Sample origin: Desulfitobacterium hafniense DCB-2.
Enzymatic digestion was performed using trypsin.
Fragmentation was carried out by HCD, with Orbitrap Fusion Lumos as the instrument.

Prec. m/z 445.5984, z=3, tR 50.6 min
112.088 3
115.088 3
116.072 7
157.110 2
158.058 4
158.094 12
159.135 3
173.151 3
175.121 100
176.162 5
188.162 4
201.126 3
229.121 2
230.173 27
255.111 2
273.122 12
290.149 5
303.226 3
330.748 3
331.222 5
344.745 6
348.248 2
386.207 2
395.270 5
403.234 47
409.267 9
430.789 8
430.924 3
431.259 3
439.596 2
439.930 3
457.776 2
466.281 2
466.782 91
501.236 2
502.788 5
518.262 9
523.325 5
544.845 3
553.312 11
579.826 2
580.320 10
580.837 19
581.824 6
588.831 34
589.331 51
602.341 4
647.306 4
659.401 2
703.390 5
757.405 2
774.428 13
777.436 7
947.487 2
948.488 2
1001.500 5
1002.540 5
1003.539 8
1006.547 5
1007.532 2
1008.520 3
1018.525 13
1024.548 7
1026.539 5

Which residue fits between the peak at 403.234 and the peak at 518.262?
The separation is 115.028, consistent with aspartate (D) at residue mass 115.027.

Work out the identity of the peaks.
175.121 [y1]; 466.782 [b4++]; 403.234 [y3]; 230.173 [intact tag]; 580.837 [b6++]; 158.094 [y1-NH3]; 273.122 [y2-NH3]; 518.262 [y4]; 409.267 [b3++]; 344.745 [b2++]; 331.222 [b1]; 290.149 [y2]; 523.325 [b5++]; 502.788 [y6++]; 647.306 [y5]; 602.341 [internal K[+229.1629]ED]; 112.088 [immonium R-NH3]; 303.226 [a1]; 201.126 [internal DI-CO]; 439.930 [precursor-H2O+++ isotope]; 229.121 [internal DI]; 439.596 [precursor-H2O+++]; 501.236 [y4-NH3]; 457.776 [b4-H2O++]; 157.110 [y1-H2O]; 386.207 [y3-NH3]

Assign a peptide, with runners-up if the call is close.
1. [+229.1629]-TK[+229.1629]EDIDR (99%)

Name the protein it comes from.
Probable glycine dehydrogenase (decarboxylating) subunit 1 (gcvPA, B8FT31), residues 431 to 437.